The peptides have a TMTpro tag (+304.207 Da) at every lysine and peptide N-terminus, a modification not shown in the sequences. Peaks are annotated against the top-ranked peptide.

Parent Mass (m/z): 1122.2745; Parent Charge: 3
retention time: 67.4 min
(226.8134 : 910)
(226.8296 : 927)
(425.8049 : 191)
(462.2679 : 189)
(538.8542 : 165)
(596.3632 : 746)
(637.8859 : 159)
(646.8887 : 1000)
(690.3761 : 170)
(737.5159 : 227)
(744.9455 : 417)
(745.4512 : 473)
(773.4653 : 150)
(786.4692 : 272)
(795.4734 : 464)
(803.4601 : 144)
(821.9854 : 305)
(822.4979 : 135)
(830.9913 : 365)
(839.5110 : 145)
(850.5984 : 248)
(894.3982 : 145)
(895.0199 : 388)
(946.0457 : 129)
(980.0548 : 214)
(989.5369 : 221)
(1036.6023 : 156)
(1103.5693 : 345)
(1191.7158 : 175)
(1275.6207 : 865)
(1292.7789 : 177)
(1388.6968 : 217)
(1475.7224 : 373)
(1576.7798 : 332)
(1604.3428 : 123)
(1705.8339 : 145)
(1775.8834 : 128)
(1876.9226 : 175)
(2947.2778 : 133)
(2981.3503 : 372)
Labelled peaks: 462.2679 [y4]; 690.3761 [y6 +VE]; 803.4601 [y7 +I]; 989.5369 [y9 +GE]; 1103.5693 [y10 +N]; 1275.6207 [y12 +GD]; 1388.6968 [y13 +I]; 1475.7224 [y14 +S]; 1576.7798 [y15 +T]; 1775.8834 [y17 +AQ]; 1876.9226 [y18 +T]; 737.5159 [b1 +K]; 850.5984 [b2 +L]; 425.8049 [b2 2+]; 538.8542 [b4 2+ +PE]; 1191.7158 [b5 +D]; 596.3632 [b5 2+]; 1292.7789 [b6 +T]; 646.8887 [b6 2+]; 744.9455 [b8 2+ +PV]; 795.4734 [b9 2+ +T]; 830.9913 [b10 2+ +A]; 895.0199 [b11 2+ +Q]; 637.8859 [b6-H2O 2+]; 786.4692 [b9-H2O 2+]; 821.9854 [b10-H2O 2+]; 980.0548 [b13-H2O 2+]; 1036.6023 [b14-H2O 2+]; 745.4512 [b8 2+ isotope]
Candidates, best first:
1. KLPEDTPVTAQTSIGDNGEIVESTVR (almost certain, 99%)
Matched intensity: 74%
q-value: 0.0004
Observed mass: 3363.802 Da

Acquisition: Digestion protease: trypsin. Instrument: Orbitrap Fusion Lumos.